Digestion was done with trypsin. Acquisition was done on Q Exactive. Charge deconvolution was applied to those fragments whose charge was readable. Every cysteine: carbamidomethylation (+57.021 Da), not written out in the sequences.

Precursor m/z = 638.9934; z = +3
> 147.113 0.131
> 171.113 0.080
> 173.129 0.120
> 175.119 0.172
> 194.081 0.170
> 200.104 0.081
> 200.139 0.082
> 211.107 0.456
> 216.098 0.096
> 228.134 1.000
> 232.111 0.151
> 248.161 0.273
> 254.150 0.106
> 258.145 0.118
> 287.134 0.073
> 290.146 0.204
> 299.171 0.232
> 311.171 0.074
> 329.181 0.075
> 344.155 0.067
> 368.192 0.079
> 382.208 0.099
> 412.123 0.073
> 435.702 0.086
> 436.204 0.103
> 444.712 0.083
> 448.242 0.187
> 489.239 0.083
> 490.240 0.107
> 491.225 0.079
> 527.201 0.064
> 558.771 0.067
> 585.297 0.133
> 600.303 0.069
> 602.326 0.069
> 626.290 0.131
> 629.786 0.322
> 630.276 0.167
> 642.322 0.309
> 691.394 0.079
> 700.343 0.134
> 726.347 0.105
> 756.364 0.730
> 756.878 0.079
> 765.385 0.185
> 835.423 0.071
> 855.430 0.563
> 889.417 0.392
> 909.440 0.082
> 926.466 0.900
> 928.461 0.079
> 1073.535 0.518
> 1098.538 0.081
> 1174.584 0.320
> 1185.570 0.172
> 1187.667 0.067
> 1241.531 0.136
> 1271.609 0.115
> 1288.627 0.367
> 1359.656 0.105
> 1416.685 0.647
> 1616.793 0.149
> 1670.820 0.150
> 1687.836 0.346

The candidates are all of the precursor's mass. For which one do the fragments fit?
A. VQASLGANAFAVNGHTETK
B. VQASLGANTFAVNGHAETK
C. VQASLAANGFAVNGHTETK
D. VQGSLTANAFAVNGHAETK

Option B. Number of matched b and y ions: 11 for A, 18 for B, 8 for C and 11 for D.

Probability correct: 99%
Fragment annotation: 147.113 [y1 +K], 248.161 [y2 +T], 448.242 [y4 +AE], 585.297 [y5 +H], 642.322 [y6 +G], 756.364 [y7 +N], 855.430 [y8 +V], 926.466 [y9 +A], 1073.535 [y10 +F], 1174.584 [y11 +T], 1288.627 [y12 +N], 1359.656 [y13 +A], 1416.685 [y14 +G], 765.385 [y15++ +L], 1616.793 [y16 +S], 1687.836 [y17 +A], 228.134 [b2 +VQ], 299.171 [b3 +A], 909.440 [y9-NH3], 1271.609 [y12-NH3], 756.878 [y15-NH3++], 1670.820 [y17-NH3], 835.423 [y17-H2O++], 211.107 [b2-NH3], 368.192 [b4-H2O], 200.139 [a2], 171.113 [internal LG], 200.104 [internal QA], 216.098 [internal NT], 258.145 [internal SLG], 287.134 [internal QAS], 329.181 [internal ASLG], 344.155 [internal GANT]